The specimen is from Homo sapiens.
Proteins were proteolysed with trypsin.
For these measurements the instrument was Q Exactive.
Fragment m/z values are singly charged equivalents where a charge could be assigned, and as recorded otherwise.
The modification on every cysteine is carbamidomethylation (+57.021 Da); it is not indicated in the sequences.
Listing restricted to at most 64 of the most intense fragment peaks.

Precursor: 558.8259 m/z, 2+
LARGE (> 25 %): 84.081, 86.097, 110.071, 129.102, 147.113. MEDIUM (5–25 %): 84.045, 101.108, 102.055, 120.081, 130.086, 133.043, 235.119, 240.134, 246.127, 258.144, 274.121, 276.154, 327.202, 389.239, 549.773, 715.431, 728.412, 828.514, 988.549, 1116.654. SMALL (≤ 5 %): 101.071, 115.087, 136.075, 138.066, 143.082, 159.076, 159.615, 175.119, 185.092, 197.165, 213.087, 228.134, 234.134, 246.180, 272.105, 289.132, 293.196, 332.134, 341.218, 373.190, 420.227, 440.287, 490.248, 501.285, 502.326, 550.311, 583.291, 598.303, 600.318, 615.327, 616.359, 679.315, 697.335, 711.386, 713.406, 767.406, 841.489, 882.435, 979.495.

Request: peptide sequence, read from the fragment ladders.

The 2+ precursor ion, m/z 558.8259, has neutral mass 1115.637 Da.

For the y series, read from the C-terminus and start from water plus a proton (19.018):
y1 147.113: +128.095 = K
y2 276.154: +129.041 = E
y3 389.239: +113.085 = L/I
y4 502.326: +113.087 = L/I
y5 616.359: +114.033 = N
y6 715.431: +99.072 = V
y7 828.514: +113.083 = L/I
y8 988.549: +160.035 = C(+57.02)
Between the last y ion and the whole peptide (MH+): 128.10 = K

b ions: N-terminus first, starting mass one proton (1.007):
b2 289.132: +288.125 = a gap consistent with C(+57.02) + K
b4 501.285: +212.153 = a gap consistent with L/I + V
b5 615.327: +114.042 = N
b6 728.412: +113.085 = L/I
b7 841.489: +113.077 = L/I
Whole peptide (MH+, less water) minus the last b ion: 257.14 = a gap consistent with E + K, or R + T

The peptide assignment is KCLVNLIEK, for which the calculated mass is 1115.637 Da. Note that the steps do not separate L from I.

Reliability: firm
Ion assignments: 84.045 is imm E-H2O | 84.081 is imm K-NH3 | 86.097 is imm L/I | 101.108 is a_1 | 102.055 is imm E | 129.102 is y_1-H2O | 130.086 is y_1-NH3 | 133.043 is imm C(cam) | 147.113 is y_1 | 258.144 is y_2-H2O | 272.105 is b_2-NH3 | 276.154 is y_2 | 289.132 is b_2 | 327.202 is int(LVN) | 341.218 is int(NLI) | 373.190 is int(CLV) | 389.239 is y_3 | 440.287 is int(LVNL) | 501.285 is b_4 | 502.326 is y_4 | 550.311 is p-NH3^2 | 598.303 is b_5-NH3 | 615.327 is b_5 | 616.359 is y_5 | 711.386 is b_6-NH3 | 715.431 is y_6 | 728.412 is b_6 | 828.514 is y_7 | 841.489 is b_7 | 988.549 is y_8